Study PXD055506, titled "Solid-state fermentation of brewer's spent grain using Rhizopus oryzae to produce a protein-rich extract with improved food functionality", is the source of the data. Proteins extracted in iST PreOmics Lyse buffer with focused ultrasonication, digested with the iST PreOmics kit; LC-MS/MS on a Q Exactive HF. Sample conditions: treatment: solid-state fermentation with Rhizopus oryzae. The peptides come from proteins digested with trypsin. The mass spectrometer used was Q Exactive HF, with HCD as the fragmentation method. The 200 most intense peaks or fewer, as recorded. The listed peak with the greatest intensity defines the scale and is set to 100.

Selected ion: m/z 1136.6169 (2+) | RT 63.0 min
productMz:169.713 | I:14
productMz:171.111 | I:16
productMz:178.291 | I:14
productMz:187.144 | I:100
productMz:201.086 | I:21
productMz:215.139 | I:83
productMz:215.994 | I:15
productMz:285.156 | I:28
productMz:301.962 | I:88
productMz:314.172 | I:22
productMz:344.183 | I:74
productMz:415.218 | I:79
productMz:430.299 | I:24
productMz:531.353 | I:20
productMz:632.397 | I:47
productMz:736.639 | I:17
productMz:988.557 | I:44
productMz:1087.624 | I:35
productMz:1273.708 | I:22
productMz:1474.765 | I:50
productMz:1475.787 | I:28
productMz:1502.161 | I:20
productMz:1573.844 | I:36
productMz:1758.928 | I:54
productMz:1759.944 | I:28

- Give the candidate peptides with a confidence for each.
  TLEAVGQVNSWVEQVTTGLIK
Probability: 99%
Not ruled out: none

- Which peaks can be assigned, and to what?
  171.11 int(AV), 187.14 a2, 201.09 int(EA), 215.14 b2, 285.16 int(VGQ), 314.17 int(LEA), 344.18 b3, 415.22 b4, 430.30 y4, 531.35 y5, 632.40 y6, 988.56 y9, 1087.62 y10, 1273.71 y11, 1474.77 y13, 1573.84 y14, 1758.93 y16, 1759.94 y16 iso1

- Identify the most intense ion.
  m/z 187.144 is a2: the first 2 residues (TL), charge 1+, minus CO.